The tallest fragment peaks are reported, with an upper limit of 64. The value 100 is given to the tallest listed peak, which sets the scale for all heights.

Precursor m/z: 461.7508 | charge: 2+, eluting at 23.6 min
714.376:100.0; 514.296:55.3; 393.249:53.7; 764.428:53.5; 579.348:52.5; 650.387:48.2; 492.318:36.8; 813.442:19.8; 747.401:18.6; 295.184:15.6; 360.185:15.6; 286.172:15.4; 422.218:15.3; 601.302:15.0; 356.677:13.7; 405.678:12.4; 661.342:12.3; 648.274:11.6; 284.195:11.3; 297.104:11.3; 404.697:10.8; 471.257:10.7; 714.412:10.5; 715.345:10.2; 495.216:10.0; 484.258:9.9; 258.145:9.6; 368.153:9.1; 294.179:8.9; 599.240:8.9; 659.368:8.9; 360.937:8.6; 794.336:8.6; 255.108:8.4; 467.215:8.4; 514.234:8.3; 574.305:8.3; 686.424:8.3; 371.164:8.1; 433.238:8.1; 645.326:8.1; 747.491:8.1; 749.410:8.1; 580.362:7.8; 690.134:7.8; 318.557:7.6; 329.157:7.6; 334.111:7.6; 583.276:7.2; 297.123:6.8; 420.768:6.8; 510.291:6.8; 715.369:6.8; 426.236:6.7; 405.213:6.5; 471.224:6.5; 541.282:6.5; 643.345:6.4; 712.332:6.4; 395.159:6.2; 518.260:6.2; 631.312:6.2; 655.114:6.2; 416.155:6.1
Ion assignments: 294.179: y2, 393.249: y3, 492.318: y4, 579.348: y5, 650.387: y6, 764.428: y7, 433.238: y8^2+, 747.401: y7-NH3, 255.108: b3-H2O, 258.145: internal ASV
Peptide call: GTNASVVFK
P(correct): 99%
Modified residues: none
Molecular formula: C41H67N11O13
Bond coverage: 7 of 8
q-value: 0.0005
Species: Caulobacter vibrioides
Neutral mass: 921.487 Da

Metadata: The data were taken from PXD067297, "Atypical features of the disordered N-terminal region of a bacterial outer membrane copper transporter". The sample derives from Caulobacter vibrioides NA1000. Conditions of this sample: strain: NA1000; medium: PYE. Protein cleavage by trypsin. Recorded on timsTOF Pro.